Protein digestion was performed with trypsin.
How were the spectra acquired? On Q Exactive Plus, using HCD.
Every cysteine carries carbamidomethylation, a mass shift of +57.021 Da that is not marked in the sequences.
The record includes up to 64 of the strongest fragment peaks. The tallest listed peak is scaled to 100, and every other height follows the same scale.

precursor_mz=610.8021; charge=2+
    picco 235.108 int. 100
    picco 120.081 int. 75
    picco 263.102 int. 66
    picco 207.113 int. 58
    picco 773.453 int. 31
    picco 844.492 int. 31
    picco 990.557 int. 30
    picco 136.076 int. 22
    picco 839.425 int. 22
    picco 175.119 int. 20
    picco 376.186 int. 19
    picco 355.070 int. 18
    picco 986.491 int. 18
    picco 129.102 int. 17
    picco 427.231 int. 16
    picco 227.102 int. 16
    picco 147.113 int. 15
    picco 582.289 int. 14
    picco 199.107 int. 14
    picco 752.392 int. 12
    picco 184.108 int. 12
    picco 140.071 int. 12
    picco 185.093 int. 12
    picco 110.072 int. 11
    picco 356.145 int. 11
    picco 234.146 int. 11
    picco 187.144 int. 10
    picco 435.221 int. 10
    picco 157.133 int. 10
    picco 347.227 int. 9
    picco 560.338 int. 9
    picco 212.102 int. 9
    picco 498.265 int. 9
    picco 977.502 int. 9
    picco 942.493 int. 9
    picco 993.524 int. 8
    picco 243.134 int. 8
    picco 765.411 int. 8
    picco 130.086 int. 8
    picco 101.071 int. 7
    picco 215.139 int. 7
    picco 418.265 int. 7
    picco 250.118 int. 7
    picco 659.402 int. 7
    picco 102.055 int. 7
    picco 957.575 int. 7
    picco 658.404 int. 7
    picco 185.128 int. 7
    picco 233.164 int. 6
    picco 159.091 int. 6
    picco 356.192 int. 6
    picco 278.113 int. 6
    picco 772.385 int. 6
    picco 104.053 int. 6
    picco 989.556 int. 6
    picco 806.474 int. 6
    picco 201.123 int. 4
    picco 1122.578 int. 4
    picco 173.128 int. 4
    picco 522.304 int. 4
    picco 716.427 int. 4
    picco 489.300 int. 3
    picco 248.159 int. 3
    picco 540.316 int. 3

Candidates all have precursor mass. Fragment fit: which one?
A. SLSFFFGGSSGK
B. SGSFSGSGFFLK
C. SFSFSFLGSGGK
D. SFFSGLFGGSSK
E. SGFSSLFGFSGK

Answer: D
Matched fragment ions of the b and y series: 4 for A, 1 for B, 4 for C, 8 for D and 1 for E.

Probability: 99%
Fragment ions:
120.081 → imm(F)
129.102 → y1-H2O
130.086 → y1-NH3
147.113 → y1
207.113 → a2
234.146 → y2
235.108 → b2
435.221 → y5
582.289 → y6
752.392 → y8
839.425 → y9
986.491 → y10